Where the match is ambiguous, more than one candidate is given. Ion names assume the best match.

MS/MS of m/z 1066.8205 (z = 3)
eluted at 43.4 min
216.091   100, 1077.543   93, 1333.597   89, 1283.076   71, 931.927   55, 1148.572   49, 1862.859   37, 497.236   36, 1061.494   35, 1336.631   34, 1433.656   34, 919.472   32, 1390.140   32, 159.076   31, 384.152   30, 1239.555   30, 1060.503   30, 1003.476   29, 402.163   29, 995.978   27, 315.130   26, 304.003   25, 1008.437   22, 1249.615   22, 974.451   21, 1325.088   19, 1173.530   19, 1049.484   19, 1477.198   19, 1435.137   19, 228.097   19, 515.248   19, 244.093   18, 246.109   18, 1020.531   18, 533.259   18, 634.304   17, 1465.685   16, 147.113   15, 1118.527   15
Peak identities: 147.11 = y1 +K, 919.47 = y8, 1020.53 = y9 +T, 1077.54 = y10 +G, 1148.57 = y11 +A, 1249.62 = y12 +T, 1465.69 = y14 +ES, 1862.86 = y18, 931.93 = y18^2+, 995.98 = y19^2+ +K, 1060.50 = y20^2+ +E, 1239.56 = y23^2+ +DQD, 1283.08 = y24^2+ +S, 1333.60 = y25^2+ +T, 1390.14 = y26^2+ +L, 159.08 = b2 +SA, 246.11 = b3 +S, 533.26 = b6 +SSL, 634.30 = b7 +T, 1433.66 = b14, 1173.53 = y22-NH3^2+, 1325.09 = y25-NH3^2+, 228.10 = b3-H2O, 315.13 = b4-H2O, 402.16 = b5-H2O, 515.25 = b6-H2O, 244.09 = DQ internal
What it could be:
- SASSSLTSDQDEKPGQDESTAGTSEQSDILK (prob. 0.99)
PTMs: none
Chemical formula: C127H208N36O60
Intensity explained: 69%
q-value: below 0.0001
Observed mass: 3197.440 Da

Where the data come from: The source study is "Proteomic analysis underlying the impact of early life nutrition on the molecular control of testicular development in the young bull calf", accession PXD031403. organism=Bos taurus. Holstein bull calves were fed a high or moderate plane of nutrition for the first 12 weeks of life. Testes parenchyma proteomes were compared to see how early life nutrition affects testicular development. Conditions of this sample: material: testes parenchyma. The peptides result from digestion with trypsin. Measured on Q Exactive (HCD).